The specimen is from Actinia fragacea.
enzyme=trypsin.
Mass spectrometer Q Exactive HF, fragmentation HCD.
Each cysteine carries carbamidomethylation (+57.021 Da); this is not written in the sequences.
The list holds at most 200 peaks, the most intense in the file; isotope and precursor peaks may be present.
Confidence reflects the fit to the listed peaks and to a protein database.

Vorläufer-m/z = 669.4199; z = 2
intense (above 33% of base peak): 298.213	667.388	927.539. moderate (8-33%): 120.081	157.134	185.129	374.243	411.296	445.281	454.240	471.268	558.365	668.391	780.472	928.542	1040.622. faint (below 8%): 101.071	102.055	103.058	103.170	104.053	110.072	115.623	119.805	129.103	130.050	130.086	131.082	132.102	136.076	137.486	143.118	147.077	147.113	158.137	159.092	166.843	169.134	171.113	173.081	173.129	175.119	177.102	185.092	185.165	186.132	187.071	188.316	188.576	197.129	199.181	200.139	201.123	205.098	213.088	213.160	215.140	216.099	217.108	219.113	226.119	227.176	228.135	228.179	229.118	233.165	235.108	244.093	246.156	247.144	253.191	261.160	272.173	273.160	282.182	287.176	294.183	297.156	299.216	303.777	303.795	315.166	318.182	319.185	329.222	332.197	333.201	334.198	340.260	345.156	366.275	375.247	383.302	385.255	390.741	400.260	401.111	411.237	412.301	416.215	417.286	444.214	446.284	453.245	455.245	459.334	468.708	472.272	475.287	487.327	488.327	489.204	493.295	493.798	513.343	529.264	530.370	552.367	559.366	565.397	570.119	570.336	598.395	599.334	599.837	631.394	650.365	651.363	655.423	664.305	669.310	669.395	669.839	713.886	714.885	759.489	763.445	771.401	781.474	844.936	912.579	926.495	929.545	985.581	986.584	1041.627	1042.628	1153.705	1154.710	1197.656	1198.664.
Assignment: AIIIFIPVPQAR, 99%
Mods: none
Calculated mass: 1336.8231 Da
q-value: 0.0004
From protein: 40S ribosomal protein S7 (LOC116296372, A0A6P8HXZ5)
Order not fixed by the main ion series: A1-I2, P9-Q10
Fragment ions:
ion	m/z
y1	175.119
y2	246.156
y4	471.268
y5	570.336
y6	667.388
y6(2+)	334.198
y7	780.472
y7(2+)	390.741
y8	927.539
y9	1040.622
y10	1153.705
b2	185.129
b3	298.213
b4	411.296
b5	558.365
y4-17	454.240
y6-17	650.365
y7-17	763.445
a2	157.134
a4	383.302
a5	530.370
int. PV-28	169.134
int. PV	197.129
int. II-28	199.181
int. PQ	226.119
int. II	227.176
int. IF-28	233.165
int. IF	261.160
int. PVP	294.183
int. PQA	297.156
int. III	340.260
int. IIF	374.243
int. IIIF	487.327
immonium Q	101.071
immonium F	120.081
a2 isotope	158.137
b2 isotope	186.132
int. II isotope	228.179
b3 isotope	299.216
int. IIF isotope	375.247
b4 isotope	412.301
y4-17 isotope	455.245
y4 isotope	472.272
int. IIIF isotope	488.327
b5 isotope	559.366
y6-17 isotope	651.363
y6 isotope	668.391
y6 2nd isotope	669.395
y7 isotope	781.474
y8 isotope	928.542
y8 2nd isotope	929.545
y9 isotope	1041.627
y9 2nd isotope	1042.628
y10 isotope	1154.710